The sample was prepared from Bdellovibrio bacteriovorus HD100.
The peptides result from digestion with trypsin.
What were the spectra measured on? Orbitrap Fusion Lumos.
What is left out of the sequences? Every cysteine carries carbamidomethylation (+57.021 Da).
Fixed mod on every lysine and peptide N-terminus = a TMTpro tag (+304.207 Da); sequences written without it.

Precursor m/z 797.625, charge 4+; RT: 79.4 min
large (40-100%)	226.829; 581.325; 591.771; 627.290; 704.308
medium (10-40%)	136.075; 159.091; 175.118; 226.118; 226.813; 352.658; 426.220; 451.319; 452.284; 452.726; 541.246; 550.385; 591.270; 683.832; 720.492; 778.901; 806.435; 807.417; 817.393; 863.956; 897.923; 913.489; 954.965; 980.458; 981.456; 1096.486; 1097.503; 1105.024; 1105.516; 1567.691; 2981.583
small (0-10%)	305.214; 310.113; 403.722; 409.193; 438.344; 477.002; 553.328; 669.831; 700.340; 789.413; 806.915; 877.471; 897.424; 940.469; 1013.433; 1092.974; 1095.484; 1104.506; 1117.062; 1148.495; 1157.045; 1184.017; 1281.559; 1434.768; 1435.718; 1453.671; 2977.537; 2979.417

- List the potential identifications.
  * FEPQAQNYTTHGDLWDYLYDNHR	0.99

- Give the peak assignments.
  136.08 -> Imm-Y | 159.09 -> Imm-W | 175.12 -> y1 | 305.21 -> whole tag | 310.11 -> internal HGD | 352.66 -> y5++ | 409.19 -> y3-NH3 | 426.22 -> y3 | 452.28 -> b1 | 541.25 -> y4 | 553.33 -> a2 | 581.33 -> b2 | 704.31 -> y5 | 789.41 -> b4-NH3 | 806.44 -> b4 | 817.39 -> y6 | 877.47 -> b5 | 897.42 -> b13++ | 980.46 -> y7 | 1095.48 -> y8 | 1281.56 -> y9